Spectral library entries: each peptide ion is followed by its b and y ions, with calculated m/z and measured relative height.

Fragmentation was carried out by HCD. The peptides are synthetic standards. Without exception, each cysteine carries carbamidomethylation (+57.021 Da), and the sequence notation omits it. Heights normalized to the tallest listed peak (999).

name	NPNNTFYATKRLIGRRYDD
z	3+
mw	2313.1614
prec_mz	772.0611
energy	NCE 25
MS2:
mz[134.045] = 175 (y1)
mz[212.103] = 850 (b2)
mz[326.146] = 257 (b3)
mz[887.473] = 579 (y14(2+))
mz[937.997] = 875 (y15(2+))
mz[995.019] = 999 (y16(2+))
mz[1052.040] = 779 (y17(2+))

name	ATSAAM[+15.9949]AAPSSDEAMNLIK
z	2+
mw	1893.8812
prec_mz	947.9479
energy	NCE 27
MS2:
mz[147.113] = 7 (y1)
mz[173.092] = 7 (b2)
mz[260.124] = 6 (b3)
mz[260.197] = 12 (y2)
mz[331.161] = 24 (b4)
mz[402.198] = 33 (b5)
mz[487.324] = 23 (y4)
mz[549.234] = 51 (b6)
mz[602.798] = 9 (y11(2+))
mz[618.364] = 22 (y5)
mz[620.271] = 92 (b7)
mz[689.401] = 8 (y6)
mz[691.308] = 150 (b8)
mz[747.352] = 11 (y14(2+))
mz[782.871] = 12 (y15(2+))
mz[933.471] = 22 (y8)
mz[1020.503] = 30 (y9)
mz[1107.535] = 32 (y10)
mz[1204.588] = 999 (y11)
mz[1275.625] = 235 (y12)
mz[1346.662] = 165 (y13)
mz[1493.697] = 75 (y14)
mz[1564.734] = 22 (y15)

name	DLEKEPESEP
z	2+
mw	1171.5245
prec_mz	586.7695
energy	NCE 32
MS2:
mz[116.071] = 999 (y1)
mz[229.118] = 126 (b2)
mz[358.161] = 45 (b3)
mz[486.256] = 48 (b4)
mz[558.241] = 46 (y5)
mz[615.298] = 162 (b5)
mz[712.351] = 16 (b6)
mz[841.394] = 61 (b7)
mz[928.426] = 61 (b8)
mz[944.421] = 42 (y8)
mz[1057.468] = 122 (b9)

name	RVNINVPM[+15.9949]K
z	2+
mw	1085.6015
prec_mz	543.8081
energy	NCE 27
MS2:
mz[147.113] = 107 (y1)
mz[256.177] = 9 (b2)
mz[294.148] = 41 (y2)
mz[299.177] = 39 (b5(2+))
mz[348.711] = 72 (b6(2+))
mz[370.220] = 20 (b3)
mz[391.201] = 742 (y3)
mz[397.238] = 51 (b7(2+))
mz[470.755] = 8 (b8(2+))
mz[483.304] = 42 (b4)
mz[490.269] = 40 (y4)
mz[597.347] = 171 (b5)
mz[604.312] = 20 (y5)
mz[696.415] = 999 (b6)
mz[717.396] = 4 (y6)
mz[793.468] = 13 (b7)
mz[831.439] = 3 (y7)
mz[930.508] = 6 (y8)
mz[940.503] = 102 (b8)

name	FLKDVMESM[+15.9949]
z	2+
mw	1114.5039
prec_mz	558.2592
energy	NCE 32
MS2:
mz[166.053] = 999 (y1)
mz[253.085] = 711 (y2)
mz[261.160] = 84 (b2)
mz[382.128] = 24 (y3)
mz[389.255] = 23 (b3)
mz[475.736] = 10 (b8(2+))
mz[504.282] = 175 (b4)
mz[513.168] = 75 (y4)
mz[612.237] = 10 (y5)
mz[734.391] = 119 (b6)
mz[855.359] = 232 (y7)
mz[863.433] = 111 (b7)
mz[968.443] = 57 (y8)

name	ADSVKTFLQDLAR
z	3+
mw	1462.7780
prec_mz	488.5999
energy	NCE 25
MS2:
mz[175.119] = 56 (y1)
mz[187.071] = 370 (b2)
mz[237.637] = 23 (y4(2+))
mz[246.156] = 138 (y2)
mz[274.103] = 54 (b3)
mz[301.661] = 94 (b6(2+))
mz[301.666] = 94 (y5(2+))
mz[358.208] = 56 (y6(2+))
mz[359.240] = 214 (y3)
mz[373.172] = 29 (b4)
mz[375.195] = 15 (b7(2+))
mz[431.737] = 25 (b8(2+))
mz[431.743] = 25 (y7(2+))
mz[474.267] = 763 (y4)
mz[482.267] = 5 (y8(2+))
mz[495.766] = 7 (b9(2+))
mz[501.267] = 12 (b5)
mz[546.314] = 347 (y9(2+))
mz[553.280] = 11 (b10(2+))
mz[595.848] = 127 (y10(2+))
mz[602.314] = 635 (b6)
mz[602.326] = 635 (y5)
mz[639.364] = 999 (y11(2+))
mz[696.878] = 358 (y12(2+))
mz[715.410] = 89 (y6)
mz[749.383] = 280 (b7)
mz[862.467] = 215 (b8)
mz[862.478] = 215 (y7)
mz[963.526] = 142 (y8)
mz[990.525] = 10 (b9)
mz[1091.621] = 20 (y9)
mz[1105.552] = 13 (b10)

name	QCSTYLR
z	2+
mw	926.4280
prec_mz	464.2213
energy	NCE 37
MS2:
mz[175.119] = 600 (y1)
mz[288.203] = 367 (y2)
mz[289.096] = 18 (b2)
mz[451.266] = 414 (y3)
mz[552.314] = 356 (y4)
mz[639.346] = 999 (y5)
mz[799.377] = 276 (y6)

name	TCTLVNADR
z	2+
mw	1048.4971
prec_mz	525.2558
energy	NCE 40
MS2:
mz[175.119] = 356 (y1)
mz[262.086] = 352 (b2)
mz[290.146] = 36 (y2)
mz[361.183] = 59 (y3)
mz[363.133] = 130 (b3)
mz[475.226] = 467 (y4)
mz[476.217] = 86 (b4)
mz[574.294] = 536 (y5)
mz[687.378] = 463 (y6)
mz[689.329] = 37 (b6)
mz[788.426] = 999 (y7)
mz[948.457] = 45 (y8)

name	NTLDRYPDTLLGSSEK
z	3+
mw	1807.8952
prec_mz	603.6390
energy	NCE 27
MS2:
mz[147.113] = 434 (y1)
mz[216.098] = 198 (b2)
mz[276.155] = 75 (y2)
mz[310.666] = 81 (y6(2+))
mz[329.182] = 55 (b3)
mz[507.241] = 546 (y5)
mz[538.754] = 77 (b9(2+))
mz[595.296] = 105 (b10(2+))
mz[620.325] = 490 (y6)
mz[740.868] = 361 (y13(2+))
mz[763.373] = 51 (b6)
mz[797.410] = 999 (y14(2+))
mz[834.457] = 89 (y8)
mz[847.933] = 127 (y15(2+))
mz[949.484] = 50 (y9)
mz[1046.536] = 56 (y10)
mz[1076.501] = 108 (b9)
mz[1189.585] = 87 (b10)

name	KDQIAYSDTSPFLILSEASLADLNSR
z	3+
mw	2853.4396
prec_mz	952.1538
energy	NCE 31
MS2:
mz[175.119] = 529 (y1)
mz[262.151] = 174 (y2)
mz[376.194] = 204 (y3)
mz[489.278] = 760 (y4)
mz[556.309] = 190 (b5)
mz[604.305] = 485 (y5)
mz[675.342] = 999 (y6)
mz[677.320] = 551 (b12(2+))
mz[719.372] = 325 (b6)
mz[733.862] = 457 (b13(2+))
mz[788.426] = 420 (y7)
mz[790.404] = 340 (b14(2+))
mz[875.458] = 874 (y8)
mz[946.495] = 959 (y9)
mz[1075.538] = 546 (y10)
mz[1109.511] = 252 (b10)
mz[1162.570] = 711 (y11)
mz[1275.654] = 496 (y12)
mz[1353.632] = 202 (b12)

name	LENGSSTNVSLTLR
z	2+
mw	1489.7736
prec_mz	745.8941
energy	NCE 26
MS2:
mz[175.119] = 118 (y1)
mz[243.134] = 519 (b2)
mz[288.203] = 95 (y2)
mz[357.177] = 162 (b3)
mz[389.251] = 321 (y3)
mz[414.198] = 98 (b4)
mz[495.783] = 8 (y9(2+))
mz[501.230] = 84 (b5)
mz[502.335] = 174 (y4)
mz[539.299] = 13 (y10(2+))
mz[567.809] = 17 (y11(2+))
mz[588.262] = 24 (b6)
mz[589.367] = 999 (y5)
mz[624.831] = 395 (y12(2+))
mz[688.435] = 282 (y6)
mz[689.352] = 102 (y13(2+))
mz[802.478] = 417 (y7)
mz[803.353] = 38 (b8)
mz[902.421] = 127 (b9)
mz[903.526] = 526 (y8)
mz[989.453] = 8 (b10)
mz[990.558] = 829 (y9)
mz[1077.590] = 428 (y10)
mz[1102.537] = 16 (b11)
mz[1134.611] = 550 (y11)
mz[1203.585] = 12 (b12)
mz[1248.654] = 729 (y12)
mz[1377.697] = 35 (y13)

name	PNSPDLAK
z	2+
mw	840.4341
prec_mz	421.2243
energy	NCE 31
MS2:
mz[147.113] = 999 (y1)
mz[212.103] = 497 (b2)
mz[218.150] = 231 (y2)
mz[299.135] = 229 (b3)
mz[331.234] = 196 (y3)
mz[446.261] = 135 (y4)
mz[511.215] = 162 (b5)
mz[543.314] = 397 (y5)
mz[630.346] = 750 (y6)
mz[744.389] = 994 (y7)

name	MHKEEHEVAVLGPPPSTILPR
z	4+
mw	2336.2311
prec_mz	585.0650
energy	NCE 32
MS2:
mz[175.119] = 42 (y1)
mz[199.104] = 16 (b3(2+))
mz[269.107] = 117 (b2)
mz[272.172] = 44 (y2)
mz[385.256] = 58 (y3)
mz[392.240] = 26 (y7(2+))
mz[440.766] = 182 (y8(2+))
mz[454.227] = 32 (b12(3+))
mz[461.198] = 27 (b7(2+))
mz[489.293] = 67 (y9(2+))
mz[498.340] = 56 (y4)
mz[510.732] = 66 (b8(2+))
mz[546.251] = 430 (b9(2+))
mz[595.785] = 463 (b10(2+))
mz[599.388] = 79 (y5)
mz[652.327] = 86 (b11(2+))
mz[680.838] = 999 (b12(2+))
mz[686.420] = 171 (y6)
mz[729.364] = 29 (b13(2+))
mz[783.472] = 600 (y7)
mz[880.525] = 325 (y8)
mz[1020.457] = 12 (b8)
mz[1091.494] = 31 (b9)
mz[1190.562] = 17 (b10)